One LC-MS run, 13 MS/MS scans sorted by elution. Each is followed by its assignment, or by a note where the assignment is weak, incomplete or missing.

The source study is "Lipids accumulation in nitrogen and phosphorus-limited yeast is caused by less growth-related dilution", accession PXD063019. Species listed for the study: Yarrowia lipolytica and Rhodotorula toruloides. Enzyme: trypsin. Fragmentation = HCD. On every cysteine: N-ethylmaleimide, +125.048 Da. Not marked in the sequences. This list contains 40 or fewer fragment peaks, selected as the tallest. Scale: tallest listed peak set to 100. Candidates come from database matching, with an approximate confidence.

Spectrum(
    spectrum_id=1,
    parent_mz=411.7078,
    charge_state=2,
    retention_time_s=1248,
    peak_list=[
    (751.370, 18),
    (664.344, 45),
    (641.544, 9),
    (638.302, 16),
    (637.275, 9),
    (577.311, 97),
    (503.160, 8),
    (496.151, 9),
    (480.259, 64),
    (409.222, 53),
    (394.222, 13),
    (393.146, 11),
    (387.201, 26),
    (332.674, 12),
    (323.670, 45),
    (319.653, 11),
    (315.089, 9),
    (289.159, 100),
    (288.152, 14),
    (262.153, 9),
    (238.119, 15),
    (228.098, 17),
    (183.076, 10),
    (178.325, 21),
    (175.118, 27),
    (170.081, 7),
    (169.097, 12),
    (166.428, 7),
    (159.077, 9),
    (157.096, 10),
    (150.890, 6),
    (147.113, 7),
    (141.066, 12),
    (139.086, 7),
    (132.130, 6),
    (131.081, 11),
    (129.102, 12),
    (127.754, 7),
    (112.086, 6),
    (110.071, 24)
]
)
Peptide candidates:
1) ASSPAFSR (very strong, 98%)
Modifications: none
Peak assignments: 289.159 -> y5++, 577.311 -> y5, 480.259 -> y4, 409.222 -> y3, 323.670 -> y6-H2O++, 664.344 -> y6, 175.118 -> y1, 751.370 -> y7, 228.098 -> b3-H2O, 332.674 -> y6++, 141.066 -> b2-H2O, 169.097 -> PA internal, 131.081 -> a2, 262.153 -> y2, 159.077 -> b2, 112.086 -> imm(R-NH3)

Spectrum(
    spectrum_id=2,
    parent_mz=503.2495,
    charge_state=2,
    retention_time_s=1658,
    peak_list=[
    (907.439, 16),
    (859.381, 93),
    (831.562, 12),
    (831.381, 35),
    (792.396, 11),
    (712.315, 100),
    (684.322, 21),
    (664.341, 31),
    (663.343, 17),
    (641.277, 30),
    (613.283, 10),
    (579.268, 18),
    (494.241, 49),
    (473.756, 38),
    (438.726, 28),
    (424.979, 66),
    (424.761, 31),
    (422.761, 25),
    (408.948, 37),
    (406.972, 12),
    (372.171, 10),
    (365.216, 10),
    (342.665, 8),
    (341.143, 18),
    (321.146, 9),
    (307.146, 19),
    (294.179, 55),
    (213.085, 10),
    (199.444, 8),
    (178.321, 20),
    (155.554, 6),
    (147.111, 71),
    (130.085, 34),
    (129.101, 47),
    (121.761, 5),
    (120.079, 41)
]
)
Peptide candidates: no peptide assigned

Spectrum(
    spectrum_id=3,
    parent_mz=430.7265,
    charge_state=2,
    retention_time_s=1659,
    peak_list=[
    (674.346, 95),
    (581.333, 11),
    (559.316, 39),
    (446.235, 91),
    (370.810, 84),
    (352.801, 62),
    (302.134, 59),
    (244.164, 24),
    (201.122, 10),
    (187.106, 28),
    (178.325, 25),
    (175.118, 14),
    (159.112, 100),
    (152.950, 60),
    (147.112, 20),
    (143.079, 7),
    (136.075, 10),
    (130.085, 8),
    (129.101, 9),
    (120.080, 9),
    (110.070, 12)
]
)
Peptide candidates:
1) SVDIPSSR (moderate, 80%)
Peak assignments: 159.112 -> a2, 674.346 -> y6, 446.235 -> y4, 302.134 -> b3, 559.316 -> y5, 187.106 -> b2, 175.118 -> y1

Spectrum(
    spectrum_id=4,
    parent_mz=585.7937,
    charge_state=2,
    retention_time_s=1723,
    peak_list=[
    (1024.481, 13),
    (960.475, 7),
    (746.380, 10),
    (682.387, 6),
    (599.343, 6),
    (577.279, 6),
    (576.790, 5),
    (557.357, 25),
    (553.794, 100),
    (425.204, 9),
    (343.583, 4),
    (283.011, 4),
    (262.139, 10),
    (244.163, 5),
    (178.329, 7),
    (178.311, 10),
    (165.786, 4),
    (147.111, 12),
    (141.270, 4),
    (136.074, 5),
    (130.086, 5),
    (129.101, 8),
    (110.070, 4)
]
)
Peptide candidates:
1) RLESLM(+15.99)YDK (moderate, 80%)
Peak assignments: 553.794 -> precursor-CH4SO++, 1024.481 -> b8, 147.111 -> y1, 262.139 -> y2, 746.380 -> b6, 425.204 -> y3, 129.101 -> y1-H2O, 960.475 -> b8-CH4SO, 577.279 -> precursor-NH3++, 682.387 -> b6-CH4SO, 599.343 -> b5, 130.086 -> y1-NH3, 136.074 -> imm(Y), 576.790 -> precursor-H2O++

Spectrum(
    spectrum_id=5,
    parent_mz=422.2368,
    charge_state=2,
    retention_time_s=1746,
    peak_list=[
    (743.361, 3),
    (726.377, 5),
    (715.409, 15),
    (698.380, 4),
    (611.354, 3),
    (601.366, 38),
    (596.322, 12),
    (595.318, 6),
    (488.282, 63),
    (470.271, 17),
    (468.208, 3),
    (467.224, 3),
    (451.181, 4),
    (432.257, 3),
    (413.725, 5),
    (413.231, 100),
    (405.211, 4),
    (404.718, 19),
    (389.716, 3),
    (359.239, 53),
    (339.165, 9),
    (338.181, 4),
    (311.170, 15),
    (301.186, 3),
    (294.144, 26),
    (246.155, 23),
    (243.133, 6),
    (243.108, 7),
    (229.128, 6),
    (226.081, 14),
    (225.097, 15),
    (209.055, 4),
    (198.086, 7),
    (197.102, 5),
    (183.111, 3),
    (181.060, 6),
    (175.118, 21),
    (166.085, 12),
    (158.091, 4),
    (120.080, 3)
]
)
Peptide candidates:
1) QNIELAR (strong, 95%)
Modifications: none
Peak assignments: 413.231 -> precursor-H2O++, 488.282 -> y4, 359.239 -> y3, 601.366 -> y5, 246.155 -> y2, 175.118 -> y1, 470.271 -> y4-H2O, 715.409 -> y6, 225.097 -> b2-H2O, 226.081 -> b2-NH3, 339.165 -> b3-NH3, 243.108 -> b2, 243.133 -> IE internal, 229.128 -> y2-NH3, 413.725 -> precursor-NH3++, 698.380 -> y6-NH3, 338.181 -> b3-H2O, 158.091 -> y1-NH3, 467.224 -> b4-H2O, 301.186 -> y5++, 468.208 -> b4-NH3

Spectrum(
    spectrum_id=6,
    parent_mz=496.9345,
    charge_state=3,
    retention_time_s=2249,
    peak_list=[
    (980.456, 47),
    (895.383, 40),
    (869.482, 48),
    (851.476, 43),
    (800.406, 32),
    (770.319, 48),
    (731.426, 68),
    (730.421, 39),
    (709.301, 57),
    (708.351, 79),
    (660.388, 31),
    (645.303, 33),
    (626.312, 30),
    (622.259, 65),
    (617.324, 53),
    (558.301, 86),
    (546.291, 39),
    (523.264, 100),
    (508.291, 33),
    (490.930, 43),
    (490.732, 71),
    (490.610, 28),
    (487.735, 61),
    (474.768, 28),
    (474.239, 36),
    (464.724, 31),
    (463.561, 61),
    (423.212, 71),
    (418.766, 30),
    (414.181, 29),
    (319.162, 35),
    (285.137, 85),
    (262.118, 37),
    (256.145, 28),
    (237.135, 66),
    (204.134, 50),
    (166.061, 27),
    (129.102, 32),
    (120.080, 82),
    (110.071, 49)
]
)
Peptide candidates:
1) HASLGGPPTIGTPQR (weak, 60%)
Peak assignments: 523.264 -> b6, 558.301 -> y5, 110.071 -> imm(H), 869.482 -> y8, 851.476 -> y8-H2O, 490.930 -> precursor-H2O+++, 800.406 -> b9-H2O, 474.768 -> y9-H2O++

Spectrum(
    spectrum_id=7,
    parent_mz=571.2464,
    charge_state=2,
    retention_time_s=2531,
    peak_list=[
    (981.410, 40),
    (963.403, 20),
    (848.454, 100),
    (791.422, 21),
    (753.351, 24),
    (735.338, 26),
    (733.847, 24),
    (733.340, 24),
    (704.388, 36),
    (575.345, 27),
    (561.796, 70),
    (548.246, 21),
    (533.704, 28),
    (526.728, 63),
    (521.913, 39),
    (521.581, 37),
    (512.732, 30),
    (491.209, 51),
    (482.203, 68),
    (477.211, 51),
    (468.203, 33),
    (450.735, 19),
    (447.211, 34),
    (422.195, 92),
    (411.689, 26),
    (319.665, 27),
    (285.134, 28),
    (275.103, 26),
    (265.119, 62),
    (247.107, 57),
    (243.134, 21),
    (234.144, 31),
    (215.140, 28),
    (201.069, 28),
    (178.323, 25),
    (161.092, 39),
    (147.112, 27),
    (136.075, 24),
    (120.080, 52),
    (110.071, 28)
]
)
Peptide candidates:
1) FHHPFSCAA (moderate, 70%)
Peak assignments: 422.195 -> b3, 482.203 -> b7-H2O++, 526.728 -> b8++, 120.080 -> imm(F), 491.209 -> b7++, 981.410 -> b7, 161.092 -> y2, 285.134 -> b2, 110.071 -> imm(H), 735.338 -> b6-H2O, 753.351 -> b6, 963.403 -> b7-H2O

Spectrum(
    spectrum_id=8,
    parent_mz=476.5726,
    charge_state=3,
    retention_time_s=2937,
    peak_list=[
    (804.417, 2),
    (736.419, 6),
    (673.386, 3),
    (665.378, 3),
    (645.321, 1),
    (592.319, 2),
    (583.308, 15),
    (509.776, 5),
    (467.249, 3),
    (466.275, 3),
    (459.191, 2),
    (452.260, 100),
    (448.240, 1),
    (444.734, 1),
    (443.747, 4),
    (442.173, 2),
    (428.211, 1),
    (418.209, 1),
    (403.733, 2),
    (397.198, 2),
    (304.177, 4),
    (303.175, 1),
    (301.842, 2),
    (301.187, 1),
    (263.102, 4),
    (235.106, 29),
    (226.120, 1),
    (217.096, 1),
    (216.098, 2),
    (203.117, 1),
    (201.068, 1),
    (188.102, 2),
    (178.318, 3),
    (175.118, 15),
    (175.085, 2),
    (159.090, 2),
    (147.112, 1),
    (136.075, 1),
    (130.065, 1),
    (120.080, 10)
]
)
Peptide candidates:
1) DFFDPPSRPPPR (strong, 95%)
Modifications: none
Peak assignments: 452.260 -> y8++, 235.106 -> a2, 175.118 -> y1, 583.308 -> y10++, 120.080 -> imm(F), 509.776 -> y9++, 263.102 -> b2, 443.747 -> y8-NH3++, 466.275 -> y4, 403.733 -> y7++, 303.175 -> y5-NH3++

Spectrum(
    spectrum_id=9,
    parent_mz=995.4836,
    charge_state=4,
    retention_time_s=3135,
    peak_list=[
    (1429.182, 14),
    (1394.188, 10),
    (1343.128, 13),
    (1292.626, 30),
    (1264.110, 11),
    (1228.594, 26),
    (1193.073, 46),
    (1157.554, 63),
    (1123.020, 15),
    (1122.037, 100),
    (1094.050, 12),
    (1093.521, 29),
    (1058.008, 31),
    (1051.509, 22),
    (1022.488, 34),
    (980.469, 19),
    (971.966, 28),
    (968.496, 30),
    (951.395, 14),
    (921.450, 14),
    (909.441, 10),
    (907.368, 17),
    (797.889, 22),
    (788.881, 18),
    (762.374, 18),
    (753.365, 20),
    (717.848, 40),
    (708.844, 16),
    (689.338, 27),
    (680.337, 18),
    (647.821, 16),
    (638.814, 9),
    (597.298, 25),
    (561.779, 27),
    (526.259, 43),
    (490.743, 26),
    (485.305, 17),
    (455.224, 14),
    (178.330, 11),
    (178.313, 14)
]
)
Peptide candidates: no reliable match

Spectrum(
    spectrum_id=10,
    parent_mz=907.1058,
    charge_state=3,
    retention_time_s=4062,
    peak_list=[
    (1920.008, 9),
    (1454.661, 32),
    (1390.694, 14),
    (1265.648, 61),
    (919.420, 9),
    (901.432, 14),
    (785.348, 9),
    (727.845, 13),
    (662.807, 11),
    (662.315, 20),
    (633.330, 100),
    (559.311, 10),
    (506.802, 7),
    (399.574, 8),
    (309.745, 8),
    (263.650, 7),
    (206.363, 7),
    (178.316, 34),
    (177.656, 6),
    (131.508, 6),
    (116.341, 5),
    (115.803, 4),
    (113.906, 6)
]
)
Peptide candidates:
1) GGAGGRPGGM(+15.99)PGLGGAGMPPLGPGGMPDLSK (weak, 55%)
Peak assignments: 633.330 -> y13++, 1265.648 -> y13, 1454.661 -> b18, 662.315 -> b17++, 901.432 -> y9, 727.845 -> b18++, 559.311 -> y5

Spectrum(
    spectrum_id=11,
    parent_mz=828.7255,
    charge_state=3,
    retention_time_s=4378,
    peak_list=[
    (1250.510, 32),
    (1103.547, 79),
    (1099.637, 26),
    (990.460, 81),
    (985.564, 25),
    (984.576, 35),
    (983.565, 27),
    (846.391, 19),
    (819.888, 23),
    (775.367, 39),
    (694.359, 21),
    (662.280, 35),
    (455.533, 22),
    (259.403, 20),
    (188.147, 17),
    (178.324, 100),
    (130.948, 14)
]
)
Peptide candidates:
1) HPSLSATEEGGDSIIGSAIGWEDR (strong, 90%)
Modifications: none; Protein match: BY PROTMAP: gi|472586439|gb|EMS23967.1| GDP/GTP exchange factor Sec2p [Rhodosporidium toruloides NP11] gi|647397472|emb|CDR40493.1| RHTO0S05e04192g1_1 [Rhodosporidium toruloides] (FGENESH: predicted gene_6.368, A0A0K3CGD4); Protein's organism: Rhodotorula toruloides
Peak assignments: 990.460 -> y9, 1103.547 -> y10, 775.367 -> y6, 662.280 -> y5, 1250.510 -> b13-H2O, 819.888 -> b17++, 694.359 -> b7, 846.391 -> b18-H2O++

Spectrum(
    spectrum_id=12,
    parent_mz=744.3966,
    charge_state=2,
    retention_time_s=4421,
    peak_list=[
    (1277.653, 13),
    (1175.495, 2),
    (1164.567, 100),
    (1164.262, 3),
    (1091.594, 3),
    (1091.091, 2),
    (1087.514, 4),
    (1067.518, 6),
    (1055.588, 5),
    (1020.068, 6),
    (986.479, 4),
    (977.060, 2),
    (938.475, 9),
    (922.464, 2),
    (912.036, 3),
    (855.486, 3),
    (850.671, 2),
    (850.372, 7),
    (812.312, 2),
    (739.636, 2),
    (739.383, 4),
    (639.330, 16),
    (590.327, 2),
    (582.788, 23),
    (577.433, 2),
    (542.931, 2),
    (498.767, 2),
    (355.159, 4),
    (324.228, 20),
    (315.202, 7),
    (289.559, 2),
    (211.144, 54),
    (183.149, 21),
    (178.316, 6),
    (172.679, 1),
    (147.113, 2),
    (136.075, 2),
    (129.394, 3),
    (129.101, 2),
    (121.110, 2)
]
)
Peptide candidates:
1) PLLPEGGSFGFAPAK (strong, 90%)
Modifications: none
Peak assignments: 1164.567 -> y12, 211.144 -> b2, 582.788 -> y12++, 183.149 -> a2, 324.228 -> b3, 639.330 -> y13++, 1277.653 -> y13, 938.475 -> y10, 315.202 -> y3, 1067.518 -> y11, 147.113 -> y1, 590.327 -> y6, 129.101 -> y1-H2O

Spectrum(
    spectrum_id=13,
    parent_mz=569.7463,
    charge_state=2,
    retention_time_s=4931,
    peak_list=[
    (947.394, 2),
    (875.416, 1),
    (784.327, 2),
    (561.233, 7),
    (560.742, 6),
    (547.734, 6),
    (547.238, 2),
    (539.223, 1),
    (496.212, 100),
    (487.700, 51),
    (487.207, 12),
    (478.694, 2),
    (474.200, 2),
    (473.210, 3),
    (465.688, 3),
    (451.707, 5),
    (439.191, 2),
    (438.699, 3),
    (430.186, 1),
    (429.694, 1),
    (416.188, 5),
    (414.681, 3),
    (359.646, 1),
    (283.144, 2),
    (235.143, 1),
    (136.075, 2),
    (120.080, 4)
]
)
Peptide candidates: unknown